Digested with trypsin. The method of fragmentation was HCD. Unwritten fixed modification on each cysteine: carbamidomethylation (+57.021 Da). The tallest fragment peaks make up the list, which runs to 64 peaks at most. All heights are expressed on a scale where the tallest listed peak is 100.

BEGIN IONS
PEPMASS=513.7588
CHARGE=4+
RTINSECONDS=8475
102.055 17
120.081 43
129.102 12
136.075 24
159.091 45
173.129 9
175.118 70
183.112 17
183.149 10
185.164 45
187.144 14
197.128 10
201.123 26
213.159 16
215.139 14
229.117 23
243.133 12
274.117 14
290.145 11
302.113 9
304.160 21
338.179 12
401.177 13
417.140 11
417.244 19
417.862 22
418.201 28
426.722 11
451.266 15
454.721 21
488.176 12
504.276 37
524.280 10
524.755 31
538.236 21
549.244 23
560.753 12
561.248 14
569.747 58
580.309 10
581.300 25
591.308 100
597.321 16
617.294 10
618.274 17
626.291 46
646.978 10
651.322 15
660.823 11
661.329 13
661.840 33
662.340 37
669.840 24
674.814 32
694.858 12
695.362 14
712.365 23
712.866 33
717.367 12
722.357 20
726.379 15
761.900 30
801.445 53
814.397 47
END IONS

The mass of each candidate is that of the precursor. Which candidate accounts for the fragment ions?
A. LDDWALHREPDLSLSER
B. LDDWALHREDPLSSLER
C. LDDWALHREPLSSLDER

Answer: B (LDDWALHREDPLSSLER). b and y ions matched: 11 for A, 14 for B and 9 for C.

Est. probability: 99%
Fragment assignments:
  102.06 imm(E)
  159.09 imm(W)
  175.12 y1
  201.12 a2
  215.14 int. LE-28
  229.12 b2
  243.13 int. LE
  274.12 int. DW-28
  302.11 int. DW
  304.16 y2
  401.18 int. RED
  417.14 int. DDW
  417.24 y3
  417.86 b10(3+)
  488.18 int. DDWA
  504.28 y4
  538.24 int. HRED
  591.31 y5
  626.29 b10(2+)
  646.98 y16(3+)
  661.33 y11-17(2+)
  669.84 y11(2+)
  674.81 b11(2+)
  722.36 b12-18(2+)
  726.38 y12(2+)
  761.90 y13(2+)
  801.45 y7